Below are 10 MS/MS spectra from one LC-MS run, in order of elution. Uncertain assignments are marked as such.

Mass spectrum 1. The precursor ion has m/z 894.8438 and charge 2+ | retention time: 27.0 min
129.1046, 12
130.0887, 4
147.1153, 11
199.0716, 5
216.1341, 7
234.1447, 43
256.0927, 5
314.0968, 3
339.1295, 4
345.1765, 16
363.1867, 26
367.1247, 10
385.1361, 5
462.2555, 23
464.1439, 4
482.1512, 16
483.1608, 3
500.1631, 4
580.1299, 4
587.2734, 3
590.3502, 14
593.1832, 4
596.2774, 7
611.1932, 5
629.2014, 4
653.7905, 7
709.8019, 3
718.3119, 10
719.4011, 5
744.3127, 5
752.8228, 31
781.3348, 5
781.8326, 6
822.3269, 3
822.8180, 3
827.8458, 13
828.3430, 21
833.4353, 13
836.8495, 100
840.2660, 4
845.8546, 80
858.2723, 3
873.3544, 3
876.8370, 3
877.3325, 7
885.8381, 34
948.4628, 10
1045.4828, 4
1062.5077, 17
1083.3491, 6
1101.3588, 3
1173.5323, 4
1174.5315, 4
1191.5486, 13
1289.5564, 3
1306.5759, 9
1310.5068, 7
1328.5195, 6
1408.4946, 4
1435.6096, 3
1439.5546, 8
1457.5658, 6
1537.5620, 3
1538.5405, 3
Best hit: EGS[Phospho]EDENDNEKVESK (very strong, 99%)
Calculated mass: 1787.6735 Da | Explained intensity: 64% | Cleavages seen: 11 of 14
Assignments: 130.0887 y1-NH3+, 147.1153 y1+, 216.1341 y2-H2O+, 234.1447 y2+, 256.0927 b3-H3PO4+, 345.1765 y3-H2O+, 363.1867 y3+, 385.1361 b4-H3PO4+, 462.2555 y4+, 500.1631 b5-H3PO4+, 580.1299 b5-H2O+, 587.2734 y10-H2O++, 590.3502 y5+, 596.2774 y10++, 629.2014 b6-H3PO4+, 653.7905 y11++, 709.8019 y12-NH3++, 718.3119 y12++, 752.8228 y13-H3PO4++, 781.3348 y14-H3PO4++, 781.8326 y14-H3PO4++ isotope, 833.4353 y7+, 845.8546 p-H3PO4++, 858.2723 b8-H3PO4+, 885.8381 p-H2O++, 948.4628 y8+, 1045.4828 y9-NH3+, 1062.5077 y9+, 1101.3588 b10-H3PO4+, 1173.5323 y10-H2O+, 1174.5315 y10-NH3+, 1191.5486 y10+, 1289.5564 y11-NH3+, 1306.5759 y11+, 1328.5195 b12-H3PO4+, 1408.4946 b12-H2O+, 1435.6096 y12+, 1457.5658 b13-H3PO4+

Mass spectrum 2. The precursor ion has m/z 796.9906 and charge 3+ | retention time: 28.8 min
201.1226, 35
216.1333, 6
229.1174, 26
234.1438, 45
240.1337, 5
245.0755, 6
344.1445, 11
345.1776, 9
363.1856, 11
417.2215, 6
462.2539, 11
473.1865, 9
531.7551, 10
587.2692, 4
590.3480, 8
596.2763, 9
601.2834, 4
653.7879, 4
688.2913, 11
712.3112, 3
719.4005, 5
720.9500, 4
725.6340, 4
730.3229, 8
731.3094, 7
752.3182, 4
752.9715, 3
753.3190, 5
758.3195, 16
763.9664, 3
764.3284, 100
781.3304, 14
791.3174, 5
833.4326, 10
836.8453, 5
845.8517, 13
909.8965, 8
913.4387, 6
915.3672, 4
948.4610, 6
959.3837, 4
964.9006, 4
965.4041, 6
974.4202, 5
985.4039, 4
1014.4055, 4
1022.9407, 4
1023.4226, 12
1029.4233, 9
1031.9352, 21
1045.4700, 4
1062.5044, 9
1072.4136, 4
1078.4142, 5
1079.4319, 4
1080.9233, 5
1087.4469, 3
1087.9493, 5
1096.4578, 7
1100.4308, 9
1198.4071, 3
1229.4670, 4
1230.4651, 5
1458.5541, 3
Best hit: VEDEKEGS[Phospho]EDENDNEKVESK (strong, 95%)
Calculated mass: 2387.9490 Da | Explained intensity: 83% | Cleavages seen: 15 of 19
Assignments: 201.1226 a2+, 216.1333 y2-H2O+, 229.1174 b2+, 234.1438 y2+, 245.0755 ED internal, 344.1445 b3+, 345.1776 y3-H2O+, 363.1856 y3+, 417.2215 y7++, 462.2539 y4+, 473.1865 b4+, 531.7551 y9++, 587.2692 y10-H2O++, 590.3480 y5+, 596.2763 y10++, 601.2834 b5+, 653.7879 y11++, 712.3112 b6-H2O+, 720.9500 y18+++, 730.3229 b6+, 763.9664 y19+++, 764.3284 p-H3PO4+++, 781.3304 y14-H3PO4++, 791.3174 p-NH3+++, 833.4326 y7+, 845.8517 y15-H3PO4++, 909.8965 y16-H3PO4++, 915.3672 b16-H3PO4++, 948.4610 y8+, 964.9006 b17-H3PO4++, 965.4041 b17-H3PO4++ isotope, 974.4202 y17-H3PO4++, 985.4039 b9-H3PO4+, 1014.4055 y17-H2O++, 1029.4233 b18-H3PO4++, 1031.9352 y18-H3PO4++, 1045.4700 y9-NH3+, 1062.5044 y9+, 1072.4136 y18-NH3++, 1078.4142 b18++, 1080.9233 y18++, 1096.4578 y19-H3PO4++, 1100.4308 b10-H3PO4+, 1198.4071 b10+, 1229.4670 b11-H3PO4+, 1230.4651 b11-H3PO4+ isotope, 1458.5541 b13-H3PO4+

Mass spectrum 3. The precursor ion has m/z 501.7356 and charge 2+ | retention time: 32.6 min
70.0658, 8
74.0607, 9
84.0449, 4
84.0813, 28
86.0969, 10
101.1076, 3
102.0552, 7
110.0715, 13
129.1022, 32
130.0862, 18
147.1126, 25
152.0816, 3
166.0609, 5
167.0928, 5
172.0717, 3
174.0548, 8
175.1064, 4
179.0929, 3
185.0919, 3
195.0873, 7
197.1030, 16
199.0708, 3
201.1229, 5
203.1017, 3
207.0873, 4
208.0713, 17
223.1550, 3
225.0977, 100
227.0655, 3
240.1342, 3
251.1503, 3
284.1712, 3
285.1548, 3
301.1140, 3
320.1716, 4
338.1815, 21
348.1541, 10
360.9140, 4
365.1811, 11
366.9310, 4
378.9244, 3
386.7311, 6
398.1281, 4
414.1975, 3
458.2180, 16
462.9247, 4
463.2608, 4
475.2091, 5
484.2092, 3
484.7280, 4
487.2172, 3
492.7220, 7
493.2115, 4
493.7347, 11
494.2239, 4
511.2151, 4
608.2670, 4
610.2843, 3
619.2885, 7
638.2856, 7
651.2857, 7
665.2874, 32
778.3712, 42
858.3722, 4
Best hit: SHLGNEW[Dioxidation]K (strong, 90%)
Calculated mass: 1001.4567 Da | Explained intensity: 70% | Cleavages seen: 7 of 7
Assignments: 84.0449 imm(E-H2O), 84.0813 imm(K-NH3), 86.0969 imm(L/I), 101.1076 imm(K), 102.0552 imm(E), 110.0715 imm(H), 129.1022 y1-H2O+, 130.0862 y1-NH3+, 147.1126 y1+, 172.0717 GN internal, 197.1030 a2+, 207.0873 b2-H2O+, 223.1550 HL-CO internal, 225.0977 b2+, 251.1503 HL internal, 285.1548 LGN internal, 301.1140 GNE internal, 320.1716 b3-H2O+, 338.1815 b3+, 348.1541 y2-NH3+, 365.1811 y2+, 414.1975 LGNE internal, 458.2180 y7++, 494.2239 y3+, 608.2670 y4+, 638.2856 b6+, 665.2874 y5+, 778.3712 y6+

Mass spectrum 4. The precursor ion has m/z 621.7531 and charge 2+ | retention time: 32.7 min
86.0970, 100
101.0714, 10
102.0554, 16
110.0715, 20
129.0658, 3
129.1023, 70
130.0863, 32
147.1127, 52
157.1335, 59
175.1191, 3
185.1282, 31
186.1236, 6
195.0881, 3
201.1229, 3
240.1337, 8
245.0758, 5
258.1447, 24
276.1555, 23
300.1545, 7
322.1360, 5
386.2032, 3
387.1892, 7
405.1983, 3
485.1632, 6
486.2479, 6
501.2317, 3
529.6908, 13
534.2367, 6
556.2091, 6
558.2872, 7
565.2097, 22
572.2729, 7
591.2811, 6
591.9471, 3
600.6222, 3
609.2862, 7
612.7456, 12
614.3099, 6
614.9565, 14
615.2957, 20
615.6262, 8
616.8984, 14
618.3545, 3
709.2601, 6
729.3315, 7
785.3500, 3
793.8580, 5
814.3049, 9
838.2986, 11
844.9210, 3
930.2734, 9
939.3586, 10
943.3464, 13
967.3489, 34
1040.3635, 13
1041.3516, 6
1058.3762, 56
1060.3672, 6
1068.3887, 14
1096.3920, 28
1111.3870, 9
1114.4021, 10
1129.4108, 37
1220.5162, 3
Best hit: LADEEEEEEK with a sodium ion in place of a proton (+21.982 Da) (unlocalised) (strong, 90%)
Assignments: 86.0970 imm(L/I), 102.0554 imm(E), 129.1023 y1-H2O+, 130.0863 y1-NH3+, 147.1127 y1+, 157.1335 a2+, 185.1282 b2+, 245.0758 DE internal, 258.1447 y2-H2O+, 276.1555 y2+, 300.1545 b3+, 387.1892 y3-H2O+, 405.1983 y3+, 529.6908 y8++, 534.2367 y4+, 556.2091 y9-H2O++, 565.2097 y9++, 612.7456 p-H2O++, 709.2601 b6+, 814.3049 y6+, 838.2986 b7+, 939.3586 a8+, 943.3464 y7+, 967.3489 b8+, 1040.3635 y8-H2O+, 1041.3516 y8-NH3+, 1058.3762 y8+, 1068.3887 a9+, 1096.3920 b9+, 1129.4108 y9+

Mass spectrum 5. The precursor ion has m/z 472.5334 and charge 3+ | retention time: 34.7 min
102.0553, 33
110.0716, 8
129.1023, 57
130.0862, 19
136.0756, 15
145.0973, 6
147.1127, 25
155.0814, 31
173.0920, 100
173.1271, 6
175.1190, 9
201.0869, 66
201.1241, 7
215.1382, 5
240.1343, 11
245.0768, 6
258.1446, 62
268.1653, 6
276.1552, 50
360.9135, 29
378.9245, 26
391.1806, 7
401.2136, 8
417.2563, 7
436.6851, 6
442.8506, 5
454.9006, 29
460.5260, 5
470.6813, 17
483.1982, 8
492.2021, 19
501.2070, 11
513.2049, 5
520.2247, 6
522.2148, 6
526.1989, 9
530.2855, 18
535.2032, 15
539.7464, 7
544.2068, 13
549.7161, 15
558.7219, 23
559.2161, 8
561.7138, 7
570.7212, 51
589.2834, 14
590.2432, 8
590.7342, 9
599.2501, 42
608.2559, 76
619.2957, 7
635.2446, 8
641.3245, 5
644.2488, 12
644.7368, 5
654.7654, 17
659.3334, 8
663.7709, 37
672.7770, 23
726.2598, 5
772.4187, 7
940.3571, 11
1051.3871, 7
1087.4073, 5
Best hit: AEVDESKVEDEK with a calcium ion in place of two protons (+37.947 Da) (unlocalised) (strong, 90%)
Assignments: 102.0553 imm(E), 129.1023 y1-H2O+, 130.0862 y1-NH3+, 147.1127 y1+, 173.0920 a2+, 201.0869 b2+, 245.0768 ED internal, 258.1446 y2-H2O+, 276.1552 y2+, 391.1806 y3+, 492.2021 y8-H2O++, 501.2070 y8++, 513.2049 b9++, 520.2247 y4+, 549.7161 y9-H2O++, 558.7219 y9++, 561.7138 b10-H2O++, 570.7212 b10++, 599.2501 y10-H2O++, 608.2559 y10++, 619.2957 y5+, 635.2446 b11++, 663.7709 y11-H2O++, 672.7770 y11++

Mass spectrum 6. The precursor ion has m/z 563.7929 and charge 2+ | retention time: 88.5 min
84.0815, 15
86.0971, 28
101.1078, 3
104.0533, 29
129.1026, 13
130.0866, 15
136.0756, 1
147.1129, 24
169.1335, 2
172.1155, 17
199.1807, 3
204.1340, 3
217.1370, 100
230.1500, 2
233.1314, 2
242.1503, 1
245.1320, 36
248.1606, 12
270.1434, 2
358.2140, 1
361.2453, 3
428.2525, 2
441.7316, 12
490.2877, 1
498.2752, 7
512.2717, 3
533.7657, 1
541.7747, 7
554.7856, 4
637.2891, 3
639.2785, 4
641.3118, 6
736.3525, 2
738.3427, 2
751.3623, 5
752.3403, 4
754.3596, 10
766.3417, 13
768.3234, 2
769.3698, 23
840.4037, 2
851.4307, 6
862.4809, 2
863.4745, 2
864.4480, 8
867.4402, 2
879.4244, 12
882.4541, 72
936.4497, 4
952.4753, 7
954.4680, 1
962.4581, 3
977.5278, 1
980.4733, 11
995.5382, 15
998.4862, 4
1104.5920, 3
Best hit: MIIQEELTK and a sodium ion in place of a proton (+21.982 Da), position not fixed by the fragments (strong, 90%)
Assignments: 84.0815 imm(K-NH3), 86.0971 imm(L/I), 101.1078 imm(K), 104.0533 imm(M), 129.1026 y1-H2O+, 130.0866 y1-NH3+, 147.1129 y1+, 217.1370 a2+, 230.1500 y2-H2O+, 242.1503 IQ internal, 245.1320 b2+, 248.1606 y2+, 358.2140 b3+, 361.2453 y3+, 441.7316 y7++, 490.2877 y4+, 498.2752 y8++, 554.7856 p-H2O++, 641.3118 y5+, 738.3427 a6+, 751.3623 y6-H2O+, 752.3403 y6-NH3+, 766.3417 b6+, 769.3698 y6+, 851.4307 a7+, 864.4480 y7-H2O+, 879.4244 b7+, 882.4541 y7+, 952.4753 a8+, 962.4581 b8-H2O+, 977.5278 y8-H2O+, 980.4733 b8+, 995.5382 y8+

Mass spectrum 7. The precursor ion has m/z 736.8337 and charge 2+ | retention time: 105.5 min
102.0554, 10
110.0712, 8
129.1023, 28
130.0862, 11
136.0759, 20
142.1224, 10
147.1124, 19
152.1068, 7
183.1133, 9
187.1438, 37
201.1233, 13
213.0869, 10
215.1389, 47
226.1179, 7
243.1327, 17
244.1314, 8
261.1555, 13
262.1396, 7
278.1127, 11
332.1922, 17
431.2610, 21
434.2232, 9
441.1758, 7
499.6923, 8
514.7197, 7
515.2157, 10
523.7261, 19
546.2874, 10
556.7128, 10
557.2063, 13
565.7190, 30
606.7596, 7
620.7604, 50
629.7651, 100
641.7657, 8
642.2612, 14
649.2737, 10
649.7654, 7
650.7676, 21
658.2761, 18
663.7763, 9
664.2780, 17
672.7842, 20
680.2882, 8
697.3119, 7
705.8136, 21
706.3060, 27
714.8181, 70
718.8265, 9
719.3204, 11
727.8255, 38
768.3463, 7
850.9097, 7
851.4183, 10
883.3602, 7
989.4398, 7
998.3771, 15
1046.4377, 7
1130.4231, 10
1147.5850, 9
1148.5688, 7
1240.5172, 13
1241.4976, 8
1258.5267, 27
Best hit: none found

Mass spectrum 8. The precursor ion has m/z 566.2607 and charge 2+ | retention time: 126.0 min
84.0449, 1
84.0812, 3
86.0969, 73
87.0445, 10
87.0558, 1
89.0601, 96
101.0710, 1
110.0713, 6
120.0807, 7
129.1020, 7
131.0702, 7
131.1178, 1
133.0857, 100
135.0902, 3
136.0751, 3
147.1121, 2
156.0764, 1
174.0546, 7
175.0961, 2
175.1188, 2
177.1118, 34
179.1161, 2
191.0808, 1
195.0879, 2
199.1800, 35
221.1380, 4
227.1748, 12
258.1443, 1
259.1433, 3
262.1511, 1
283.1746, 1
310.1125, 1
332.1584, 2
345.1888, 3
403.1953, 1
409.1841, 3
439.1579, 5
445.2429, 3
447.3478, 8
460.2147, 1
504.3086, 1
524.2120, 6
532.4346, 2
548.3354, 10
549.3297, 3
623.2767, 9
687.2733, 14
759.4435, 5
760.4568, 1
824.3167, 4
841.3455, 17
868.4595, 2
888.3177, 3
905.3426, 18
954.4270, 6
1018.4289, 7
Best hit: ILW[Dioxidation]YDM[Oxidation]SR (strong, 90%)
Calculated mass: 1130.5066 Da | Explained intensity: 38% | Cleavages seen: 7 of 7
Assignments: 86.0969 imm(L/I), 136.0751 imm(Y), 175.1188 y1+, 199.1800 a2+, 227.1748 b2+, 262.1511 y2+, 345.1888 y3-CH4SO+, 409.1841 y3+, 445.2429 b3+, 460.2147 y4-CH4SO+, 524.2120 y4+, 623.2767 y5-CH4SO+, 687.2733 y5+, 841.3455 y6-CH4SO+, 888.3177 y6-NH3+, 905.3426 y6+, 954.4270 y7-CH4SO+, 1018.4289 y7+

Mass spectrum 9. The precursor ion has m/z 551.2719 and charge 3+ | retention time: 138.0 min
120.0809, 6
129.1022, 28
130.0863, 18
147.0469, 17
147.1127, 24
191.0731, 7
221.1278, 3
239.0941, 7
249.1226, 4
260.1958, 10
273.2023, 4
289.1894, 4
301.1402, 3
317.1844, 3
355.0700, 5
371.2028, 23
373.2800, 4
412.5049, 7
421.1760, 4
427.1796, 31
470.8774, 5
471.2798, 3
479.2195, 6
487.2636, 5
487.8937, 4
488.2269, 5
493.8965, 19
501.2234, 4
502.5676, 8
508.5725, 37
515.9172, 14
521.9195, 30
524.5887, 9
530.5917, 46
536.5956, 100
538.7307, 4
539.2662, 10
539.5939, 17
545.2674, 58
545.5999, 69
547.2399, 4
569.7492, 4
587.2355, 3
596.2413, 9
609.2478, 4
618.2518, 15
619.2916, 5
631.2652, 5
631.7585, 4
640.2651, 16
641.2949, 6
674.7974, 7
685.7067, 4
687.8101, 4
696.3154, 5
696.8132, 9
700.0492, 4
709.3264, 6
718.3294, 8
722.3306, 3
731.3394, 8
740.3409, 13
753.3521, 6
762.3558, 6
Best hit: unidentified

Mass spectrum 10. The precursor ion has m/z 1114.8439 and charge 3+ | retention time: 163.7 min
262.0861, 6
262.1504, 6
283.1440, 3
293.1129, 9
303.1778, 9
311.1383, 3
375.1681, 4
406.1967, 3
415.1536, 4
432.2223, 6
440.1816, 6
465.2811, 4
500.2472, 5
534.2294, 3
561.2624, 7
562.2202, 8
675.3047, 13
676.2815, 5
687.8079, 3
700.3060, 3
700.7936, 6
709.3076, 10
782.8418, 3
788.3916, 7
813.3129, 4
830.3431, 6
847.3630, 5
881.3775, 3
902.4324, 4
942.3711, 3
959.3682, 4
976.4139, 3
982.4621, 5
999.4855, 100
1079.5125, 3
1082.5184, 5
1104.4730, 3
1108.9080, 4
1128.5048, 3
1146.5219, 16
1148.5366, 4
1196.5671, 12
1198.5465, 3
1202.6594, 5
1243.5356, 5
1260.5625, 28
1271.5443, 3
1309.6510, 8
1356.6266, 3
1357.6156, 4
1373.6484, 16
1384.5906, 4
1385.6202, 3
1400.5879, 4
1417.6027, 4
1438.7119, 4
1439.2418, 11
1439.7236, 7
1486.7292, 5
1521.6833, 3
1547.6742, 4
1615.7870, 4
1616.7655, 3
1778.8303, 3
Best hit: ADNNFNK[Carbamyl]EQQNAFYEILNM[Oxidation]PNLNEEQR (strong, 90%)
Calculated mass: 3341.5007 Da | Explained intensity: 80% | Cleavages seen: 20 of 26
Assignments: 262.0861 NM[Oxidation] internal, 283.1440 FY-CO internal, 293.1129 YE internal, 303.1778 y2+, 311.1383 FY internal, 375.1681 LNM[Oxidation] internal, 406.1967 YEI internal, 415.1536 b4+, 432.2223 y3+, 440.1816 FYE internal, 500.2472 y8++, 534.2294 a5+, 561.2624 y4+, 562.2202 b5+, 675.3047 y5+, 700.3060 b12-H2O++, 700.7936 b12-NH3++, 709.3076 b12++, 782.8418 b13++, 788.3916 y6+, 830.3431 b7-NH3+, 847.3630 b7+, 902.4324 y7+, 976.4139 b8+, 982.4621 y8-NH3+, 999.4855 y8+, 1082.5184 y9-CH4SO+, 1104.4730 b9+, 1128.5048 y9-H2O+, 1146.5219 y9+, 1196.5671 y10-CH4SO+, 1243.5356 y10-NH3+, 1260.5625 y10+, 1309.6510 y11-CH4SO+, 1356.6266 y11-NH3+, 1373.6484 y11+, 1400.5879 b12-NH3+, 1417.6027 b12+, 1486.7292 y12+, 1521.6833 y24++, 1615.7870 y13+, 1778.8303 y14+

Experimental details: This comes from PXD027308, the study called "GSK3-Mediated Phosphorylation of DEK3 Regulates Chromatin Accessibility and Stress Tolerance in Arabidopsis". The sample comes from Arabidopsis thaliana. Sample conditions: material: seedling nuclei; time: 10 days old; genotype: DEK3 T313A-GFP (phospho-null); treatment: GFP immunoprecipitation; extract: anti-GFP pull-down of cross-linked nuclear extract. The protein sample was treated with trypsin for digestion. Data were collected with HCD fragmentation on Q Exactive.